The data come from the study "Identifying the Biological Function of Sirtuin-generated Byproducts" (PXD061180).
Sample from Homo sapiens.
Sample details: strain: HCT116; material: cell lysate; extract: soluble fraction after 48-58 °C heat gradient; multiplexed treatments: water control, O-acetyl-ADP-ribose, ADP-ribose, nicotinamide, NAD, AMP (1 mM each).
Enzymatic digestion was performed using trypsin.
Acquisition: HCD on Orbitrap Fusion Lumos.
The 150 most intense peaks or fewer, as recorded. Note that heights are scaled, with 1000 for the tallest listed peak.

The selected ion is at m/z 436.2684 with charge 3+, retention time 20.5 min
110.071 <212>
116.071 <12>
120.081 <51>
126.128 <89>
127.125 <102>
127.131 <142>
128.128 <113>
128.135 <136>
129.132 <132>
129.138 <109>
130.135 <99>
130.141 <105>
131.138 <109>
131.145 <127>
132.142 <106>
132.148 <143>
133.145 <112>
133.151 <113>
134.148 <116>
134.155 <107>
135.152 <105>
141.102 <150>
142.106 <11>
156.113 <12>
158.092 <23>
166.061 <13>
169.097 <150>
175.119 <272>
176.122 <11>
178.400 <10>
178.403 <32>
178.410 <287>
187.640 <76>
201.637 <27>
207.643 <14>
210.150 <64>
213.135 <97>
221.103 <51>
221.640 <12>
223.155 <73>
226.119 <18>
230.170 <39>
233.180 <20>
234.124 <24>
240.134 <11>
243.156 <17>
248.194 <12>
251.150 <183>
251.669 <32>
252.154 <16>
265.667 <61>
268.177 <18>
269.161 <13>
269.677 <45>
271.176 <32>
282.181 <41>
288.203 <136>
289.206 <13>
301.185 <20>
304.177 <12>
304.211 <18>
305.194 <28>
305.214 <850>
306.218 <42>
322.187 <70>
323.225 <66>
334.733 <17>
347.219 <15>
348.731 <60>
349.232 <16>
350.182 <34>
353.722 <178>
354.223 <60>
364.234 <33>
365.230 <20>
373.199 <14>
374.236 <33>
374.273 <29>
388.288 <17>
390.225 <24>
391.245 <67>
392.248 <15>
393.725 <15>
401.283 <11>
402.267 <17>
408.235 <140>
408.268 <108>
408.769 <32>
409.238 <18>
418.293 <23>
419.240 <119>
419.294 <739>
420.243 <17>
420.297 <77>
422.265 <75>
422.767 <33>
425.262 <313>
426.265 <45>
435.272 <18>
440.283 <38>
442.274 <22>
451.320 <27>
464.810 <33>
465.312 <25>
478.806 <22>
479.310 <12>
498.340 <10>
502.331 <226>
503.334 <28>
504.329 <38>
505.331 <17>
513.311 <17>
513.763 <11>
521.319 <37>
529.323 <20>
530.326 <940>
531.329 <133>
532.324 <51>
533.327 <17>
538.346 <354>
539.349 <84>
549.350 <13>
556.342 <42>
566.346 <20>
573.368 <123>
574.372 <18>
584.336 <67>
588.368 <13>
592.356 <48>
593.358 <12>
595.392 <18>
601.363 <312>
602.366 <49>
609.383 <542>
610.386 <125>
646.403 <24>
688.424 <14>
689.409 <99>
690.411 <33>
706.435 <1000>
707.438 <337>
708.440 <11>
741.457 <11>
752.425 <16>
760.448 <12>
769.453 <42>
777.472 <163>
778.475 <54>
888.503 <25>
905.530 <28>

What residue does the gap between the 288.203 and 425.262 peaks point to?
For a gap of 137.059, the match is histidine (H), with residue mass 137.059.

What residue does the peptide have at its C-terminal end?
The residue is arginine (R).

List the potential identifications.
(tmtpro)-PQAPALHLR
Reliability: confident, 99%

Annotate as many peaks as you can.
* 175.12 = y1
* 288.20 = y2
* 425.26 = y3
* 213.14 = y3++
* 538.35 = y4
* 269.68 = y4++
* 609.38 = y5
* 305.19 = y5++
* 706.44 = y6
* 353.72 = y6++
* 777.47 = y7
* 905.53 = y8
* 402.27 = b1
* 530.33 = b2
* 601.36 = b3
* 769.45 = b5
* 158.09 = y1-NH3
* 271.18 = y2-NH3
* 408.24 = y3-NH3
* 521.32 = y4-NH3
* 592.36 = y5-NH3
* 689.41 = y6-NH3
* 760.45 = y7-NH3
* 888.50 = y8-NH3
* 584.34 = b3-NH3
* 752.43 = b5-NH3
* 374.27 = a1
* 502.33 = a2
* 573.37 = a3
* 741.46 = a5
* 141.10 = int AP-CO
* 169.10 = int AP
* 223.16 = int LH-CO
* 240.13 = int APA
* 251.15 = int LH
* 282.18 = int PAL
* 322.19 = int ALH
* 364.23 = int LHL
* 419.24 = int PALH
* 435.27 = int ALHL
* 532.32 = int PALHL
* 110.07 = imm H
* 305.21 = intact tag
* 126.13 = reporter ion
* 127.13 = reporter ion
* 127.13 = reporter ion
* 128.13 = reporter ion
* 128.14 = reporter ion
* 129.13 = reporter ion
* 129.14 = reporter ion
* 130.14 = reporter ion
* 130.14 = reporter ion
* 131.14 = reporter ion
* 131.15 = reporter ion
* 132.14 = reporter ion
* 132.15 = reporter ion
* 133.15 = reporter ion
* 133.15 = reporter ion
* 134.15 = reporter ion
* 134.16 = reporter ion
* 135.15 = reporter ion
* 142.11 = int AP-CO iso1
* 176.12 = y1 iso1
* 252.15 = int LH iso1
* 289.21 = y2 iso1
* 306.22 = intact tag iso1
* 354.22 = y6++ iso1
* 409.24 = y3-NH3 iso1
* 420.24 = int PALH iso1
* 426.27 = y3 iso1
* 503.33 = a2 iso1
* 531.33 = b2 iso1
* 533.33 = int PALHL iso1
* 539.35 = y4 iso1
* 574.37 = a3 iso1
* 593.36 = y5-NH3 iso1
* 602.37 = b3 iso1
* 610.39 = y5 iso1
* 690.41 = y6-NH3 iso1
* 707.44 = y6 iso1
* 708.44 = y6 iso2
* 778.48 = y7 iso1